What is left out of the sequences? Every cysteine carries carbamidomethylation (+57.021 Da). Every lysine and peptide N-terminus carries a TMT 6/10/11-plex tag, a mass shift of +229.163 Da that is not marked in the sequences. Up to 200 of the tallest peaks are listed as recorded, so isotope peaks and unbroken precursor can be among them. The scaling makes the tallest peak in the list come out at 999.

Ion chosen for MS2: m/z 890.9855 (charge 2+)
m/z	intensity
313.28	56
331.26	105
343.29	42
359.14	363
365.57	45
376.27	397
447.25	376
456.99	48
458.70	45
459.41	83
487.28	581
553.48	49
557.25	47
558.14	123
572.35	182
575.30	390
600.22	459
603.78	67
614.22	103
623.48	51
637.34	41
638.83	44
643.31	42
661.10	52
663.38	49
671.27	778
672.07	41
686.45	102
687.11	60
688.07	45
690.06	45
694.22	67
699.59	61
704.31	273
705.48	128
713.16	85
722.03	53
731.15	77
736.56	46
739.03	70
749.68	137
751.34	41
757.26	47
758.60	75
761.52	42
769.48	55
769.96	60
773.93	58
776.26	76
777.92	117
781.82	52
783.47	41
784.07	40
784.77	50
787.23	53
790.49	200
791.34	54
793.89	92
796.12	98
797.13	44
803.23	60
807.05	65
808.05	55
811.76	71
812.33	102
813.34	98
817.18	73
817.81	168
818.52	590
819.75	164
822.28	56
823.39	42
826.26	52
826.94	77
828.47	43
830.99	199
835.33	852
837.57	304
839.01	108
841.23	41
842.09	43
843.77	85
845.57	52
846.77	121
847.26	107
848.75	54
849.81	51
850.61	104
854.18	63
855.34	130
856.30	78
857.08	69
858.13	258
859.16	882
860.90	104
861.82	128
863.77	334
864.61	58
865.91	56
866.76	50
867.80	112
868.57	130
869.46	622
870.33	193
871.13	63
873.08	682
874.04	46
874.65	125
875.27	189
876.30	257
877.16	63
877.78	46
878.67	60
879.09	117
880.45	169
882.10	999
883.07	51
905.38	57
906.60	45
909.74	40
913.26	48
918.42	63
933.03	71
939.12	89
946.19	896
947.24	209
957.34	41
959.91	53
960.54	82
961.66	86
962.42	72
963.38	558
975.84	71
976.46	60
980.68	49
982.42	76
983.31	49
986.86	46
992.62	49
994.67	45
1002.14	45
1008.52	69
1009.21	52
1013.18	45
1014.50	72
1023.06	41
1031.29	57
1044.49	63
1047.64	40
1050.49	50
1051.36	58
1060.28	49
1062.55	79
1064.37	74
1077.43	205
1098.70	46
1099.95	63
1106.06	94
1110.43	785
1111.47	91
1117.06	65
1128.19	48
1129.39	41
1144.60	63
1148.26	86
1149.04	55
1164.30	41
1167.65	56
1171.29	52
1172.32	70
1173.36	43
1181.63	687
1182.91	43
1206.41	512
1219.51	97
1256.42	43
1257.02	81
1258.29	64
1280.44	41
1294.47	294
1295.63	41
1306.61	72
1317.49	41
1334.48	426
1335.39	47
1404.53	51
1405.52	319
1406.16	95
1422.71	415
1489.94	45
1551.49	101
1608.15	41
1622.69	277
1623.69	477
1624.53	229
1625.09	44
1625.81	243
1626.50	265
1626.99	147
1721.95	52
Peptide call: EQLAFQMEQAK
Estimated probability: 0.99
Not ruled out: -
Modifications: only the fixed ones
Monoisotopic mass: 1779.9595 Da
Cleavages seen: 10 of 10
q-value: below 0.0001
Protein: Huntingtin-interacting protein 1-related protein (Hip1r, Q9JKY5)
Organism: Mus musculus
Stretches of unproven order: none
Ion assignments: 331.26 a1, 359.14 b1, 376.27 y1, 447.25 y2, 487.28 b2, 557.25 y3-H2O, 558.14 y3-NH3, 572.35 a3, 575.30 y3, 600.22 b3, 643.31 a4, 671.27 b4, 704.31 y4, 705.48 y4 13C, 818.52 b5, 835.33 y5, 882.10 precursor-H2O^2, 963.38 y6, 1077.43 b7, 1110.43 y7, 1111.47 y7 13C, 1181.63 y8, 1206.41 b8, 1294.47 y9, 1295.63 y9 13C, 1317.49 b9-NH3, 1334.48 b9, 1335.39 b9 13C, 1405.52 b10, 1422.71 y10

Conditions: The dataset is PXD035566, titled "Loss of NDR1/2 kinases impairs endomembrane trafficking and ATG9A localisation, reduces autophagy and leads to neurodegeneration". Sample origin: Mus musculus. The protease used was trypsin. MS instrument: Orbitrap Eclipse | fragmentation: CID. Expect fragment mass errors of up to 0.5 m/z.